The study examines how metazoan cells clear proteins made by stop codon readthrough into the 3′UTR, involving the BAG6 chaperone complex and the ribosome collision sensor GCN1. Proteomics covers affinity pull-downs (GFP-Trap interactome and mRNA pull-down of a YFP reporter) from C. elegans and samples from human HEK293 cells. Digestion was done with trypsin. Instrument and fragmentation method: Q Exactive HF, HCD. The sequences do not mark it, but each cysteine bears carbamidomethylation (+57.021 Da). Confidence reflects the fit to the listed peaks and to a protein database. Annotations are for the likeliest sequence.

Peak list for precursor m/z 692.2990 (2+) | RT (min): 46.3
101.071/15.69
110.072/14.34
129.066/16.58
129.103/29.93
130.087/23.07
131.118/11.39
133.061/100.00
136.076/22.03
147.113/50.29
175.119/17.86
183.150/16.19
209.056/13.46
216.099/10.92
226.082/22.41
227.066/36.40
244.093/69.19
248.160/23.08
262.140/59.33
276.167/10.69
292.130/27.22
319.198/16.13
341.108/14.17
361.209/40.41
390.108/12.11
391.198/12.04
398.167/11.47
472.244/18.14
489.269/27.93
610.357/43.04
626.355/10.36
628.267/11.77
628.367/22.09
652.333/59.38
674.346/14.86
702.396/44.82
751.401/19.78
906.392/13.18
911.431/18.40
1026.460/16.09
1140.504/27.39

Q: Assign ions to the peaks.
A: y1 = 147.113, y2 = 262.140, y3 = 361.209, y4 = 489.269, y5 = 652.333, y6 = 751.401, y7 = 911.431, y8 = 1026.460, y9 = 1140.504, b2 = 244.093, y1-H2O = 129.103, y1-NH3 = 130.087, y4-NH3 = 472.244, b2-H2O = 226.082, b2-NH3 = 227.066, b3-NH3 = 341.108, a2 = 216.099, int(YQ) = 292.130, int(NDC) = 390.108, int(VYQ) = 391.198, imm(Q) = 101.071, imm(Y) = 136.076

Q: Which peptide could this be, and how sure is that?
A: DQNDCVYQVDK (near certain)

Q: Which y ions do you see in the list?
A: y1, y2, y3, y4, y5, y6, y7, y8 and y9.

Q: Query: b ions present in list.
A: b2.

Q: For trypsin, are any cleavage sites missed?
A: The peptide contains none.

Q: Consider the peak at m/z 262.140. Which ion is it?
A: The ion observed at m/z 262.140 is y2. It represents the last 2 residues (DK), charge 1+.